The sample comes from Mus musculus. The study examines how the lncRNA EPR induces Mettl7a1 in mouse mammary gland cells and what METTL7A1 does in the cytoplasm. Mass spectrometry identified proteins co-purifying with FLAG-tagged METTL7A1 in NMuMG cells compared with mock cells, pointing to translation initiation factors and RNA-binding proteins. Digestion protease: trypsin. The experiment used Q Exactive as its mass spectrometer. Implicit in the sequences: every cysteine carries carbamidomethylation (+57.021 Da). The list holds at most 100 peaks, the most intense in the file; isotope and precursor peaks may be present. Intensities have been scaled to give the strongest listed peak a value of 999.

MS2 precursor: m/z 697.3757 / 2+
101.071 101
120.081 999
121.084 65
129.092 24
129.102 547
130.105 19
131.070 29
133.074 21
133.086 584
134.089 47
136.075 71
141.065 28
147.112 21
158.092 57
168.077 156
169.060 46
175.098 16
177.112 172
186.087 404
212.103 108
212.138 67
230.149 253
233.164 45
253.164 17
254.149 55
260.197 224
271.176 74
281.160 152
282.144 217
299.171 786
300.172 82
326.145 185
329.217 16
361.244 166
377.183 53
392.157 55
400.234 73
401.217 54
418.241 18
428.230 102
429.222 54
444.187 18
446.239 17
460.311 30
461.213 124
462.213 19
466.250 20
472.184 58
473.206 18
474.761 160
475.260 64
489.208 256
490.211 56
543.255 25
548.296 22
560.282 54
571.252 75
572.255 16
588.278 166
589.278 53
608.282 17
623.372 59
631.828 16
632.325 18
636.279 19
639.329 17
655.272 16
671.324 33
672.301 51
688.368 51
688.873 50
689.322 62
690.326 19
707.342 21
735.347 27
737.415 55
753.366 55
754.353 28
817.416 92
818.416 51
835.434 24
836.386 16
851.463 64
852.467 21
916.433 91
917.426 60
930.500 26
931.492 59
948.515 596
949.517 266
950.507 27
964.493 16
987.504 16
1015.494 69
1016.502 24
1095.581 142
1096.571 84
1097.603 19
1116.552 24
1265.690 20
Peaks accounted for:
| m/z | ion |
|---|---|
| 120.081 | immonium F |
| 299.171 | b3+ |
| 948.515 | y8+ |
| 186.087 | b2+ |
| 949.517 | y8+ isotope |
| 489.208 | int(PNNY) |
| 230.149 | int(TK) |
| 260.197 | y2+ |
| 282.144 | b3-NH3+ |
| 326.145 | int(PNN) |
| 588.278 | int(PNNYV) |
| 361.244 | y3+ |
| 474.761 | y8++ |
| 168.077 | b2-H2O+ |
| 281.160 | b3-H2O+ |
| 1095.581 | y9+ |
| 212.103 | int(PN) |
| 428.230 | b4-H2O+ |
| 101.071 | a1+ |
| 916.433 | b8-H2O+ |
| 300.172 | b3+ isotope |
| 271.176 | a3+ |
| 136.075 | immonium Y |
| 1015.494 | b9-H2O+ |
| 212.138 | int(TK-H2O) |
| 121.084 | immonium F isotope |
| 851.463 | y7+ |
| 475.260 | y8++ isotope |
| 689.322 | int(PNNYVT) |
| 931.492 | y8-NH3+ |
| 623.372 | y5+ |
| 158.092 | a2+ |
| 490.211 | int(PNNY) isotope |
| 392.157 | int(NNY) |
| 737.415 | y6+ |
| 753.366 | b7-H2O+ |
| 589.278 | int(PNNYV) isotope |
| 377.183 | int(NYV) |
| 688.368 | p-H2O++ |
| 688.873 | p-H2O++ isotope |
| 169.060 | b2-NH3+ |
| 460.311 | y4+ |
| 754.353 | b7-NH3+ |
| 930.500 | y8-H2O+ |
| 1116.552 | b10-H2O+ |
| 1016.502 | b9-H2O+ isotope |
| 548.296 | y9++ |
| 852.467 | y7+ isotope |
| 1265.690 | y11+ |
| 466.250 | y8-NH3++ |
| 690.326 | int(PNNYVT) isotope |
| 632.325 | b11++ isotope |
| 446.239 | b4+ |
| 639.329 | b6-H2O+ |
| 329.217 | int(VTK) |
| 631.828 | b11++ |
Peptide candidates: {"QGLFPNNYVTKI": "almost certain"}
PTMs: none; Monoisotopic mass: 1392.7402 Da; Intensity explained: 72%; Cleavages seen: 11 of 11; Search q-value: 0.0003; Protein: Unconventional myosin-Ie (Myo1e, E9Q634); Position in protein: 1096-1107; Measured neutral mass: 1392.737 Da; Order not fixed by the main ion series: none